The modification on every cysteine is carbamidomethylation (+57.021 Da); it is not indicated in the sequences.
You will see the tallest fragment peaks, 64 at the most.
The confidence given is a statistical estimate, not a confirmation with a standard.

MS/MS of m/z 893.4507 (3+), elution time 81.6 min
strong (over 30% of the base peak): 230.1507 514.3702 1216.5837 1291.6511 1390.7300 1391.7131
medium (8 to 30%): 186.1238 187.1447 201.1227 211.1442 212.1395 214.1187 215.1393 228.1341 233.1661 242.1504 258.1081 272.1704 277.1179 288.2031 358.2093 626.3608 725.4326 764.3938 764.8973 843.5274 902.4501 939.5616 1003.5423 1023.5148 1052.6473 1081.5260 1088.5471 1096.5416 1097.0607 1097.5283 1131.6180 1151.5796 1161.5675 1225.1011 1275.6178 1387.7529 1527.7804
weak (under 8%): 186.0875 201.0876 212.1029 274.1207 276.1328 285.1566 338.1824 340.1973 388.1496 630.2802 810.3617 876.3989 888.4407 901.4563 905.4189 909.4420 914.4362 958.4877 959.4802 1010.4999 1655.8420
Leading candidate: TKQEFELFQHVCQCTLDIILR
How sure: 99%
Runners-up: -
Elemental formula: C118H188N32O35S2; Calculated mass: 2677.3356 Da; Cleavages seen: 12 of 20; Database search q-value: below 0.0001; Source protein: Cytochrome P450 (DPMN_035140, A0A9D4M6Z3); Taxon: Dreissena polymorpha; Observed mass: 2677.330 Da
Matched peaks: 187.1447 -> TL-28 internal, 212.1395 -> b2-18, 215.1393 -> TL internal, 230.1507 -> b2, 258.1081 -> QE internal, 276.1328 -> FQ internal, 277.1179 -> EF internal, 288.2031 -> y2, 340.1973 -> b3-18, 358.2093 -> b3, 514.3702 -> y4, 764.3938 -> y12^2, 764.8973 -> y12^2 13C, 843.5274 -> y7, 958.4877 -> y15^2, 1023.5148 -> b8, 1096.5416 -> y17^2, 1131.6180 -> y9, 1151.5796 -> b9, 1216.5837 -> y19-17^2, 1225.1011 -> y19^2, 1291.6511 -> y10, 1390.7300 -> y11, 1527.7804 -> y12, 1655.8420 -> y13

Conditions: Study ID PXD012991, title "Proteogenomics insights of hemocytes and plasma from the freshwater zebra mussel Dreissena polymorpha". Sample: Dreissena polymorpha. Digested with trypsin. Note that the instrument was Q Exactive.